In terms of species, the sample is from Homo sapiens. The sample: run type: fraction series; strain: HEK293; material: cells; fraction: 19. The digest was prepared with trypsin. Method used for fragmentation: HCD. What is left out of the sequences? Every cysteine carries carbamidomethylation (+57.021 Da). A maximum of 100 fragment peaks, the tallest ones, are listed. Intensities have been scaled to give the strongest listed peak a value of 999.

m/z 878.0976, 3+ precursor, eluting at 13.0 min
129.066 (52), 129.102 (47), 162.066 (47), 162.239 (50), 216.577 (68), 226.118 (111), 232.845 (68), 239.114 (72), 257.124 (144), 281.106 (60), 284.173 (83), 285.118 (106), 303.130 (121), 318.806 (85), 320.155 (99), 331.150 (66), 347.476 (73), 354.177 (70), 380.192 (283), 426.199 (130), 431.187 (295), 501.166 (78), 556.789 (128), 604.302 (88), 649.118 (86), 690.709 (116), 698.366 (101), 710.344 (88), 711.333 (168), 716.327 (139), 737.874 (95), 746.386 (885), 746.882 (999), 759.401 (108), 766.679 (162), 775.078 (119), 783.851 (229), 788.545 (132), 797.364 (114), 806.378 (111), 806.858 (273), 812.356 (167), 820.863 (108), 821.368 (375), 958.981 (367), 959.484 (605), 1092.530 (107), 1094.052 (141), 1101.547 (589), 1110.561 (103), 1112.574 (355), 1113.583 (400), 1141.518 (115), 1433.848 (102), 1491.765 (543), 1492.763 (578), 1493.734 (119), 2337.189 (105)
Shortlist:
* SSQQPSTPQ(deam)QAPPGQPQQGTFVAHK (confidence 0.45)
* SSQQPSTPQQ(deam)APPGQPQQGTFVAHK (confidence 0.40)
Assignments under the best match:
- 284.173: y2
- 759.401: y7
- 1112.574: y10
- 556.789: y10^2
- 1491.765: y14
- 746.386: y14^2
- 958.981: y18^2
- 1101.547: y21^2
- 303.130: b3
- 431.187: b4
- 716.327: b7
- 1141.518: b11
- 129.102: y1-H2O
- 737.874: y14-NH3^2
- 1092.530: y21-H2O^2
- 285.118: b3-H2O
- 354.177: QQP internal
- 380.192: PPGQ internal
- 426.199: PQ(deam)QA internal
- 746.882: y14^2 iso1
- 959.484: y18^2 iso1
- 1113.583: y10 iso1
- 1492.763: y14 iso1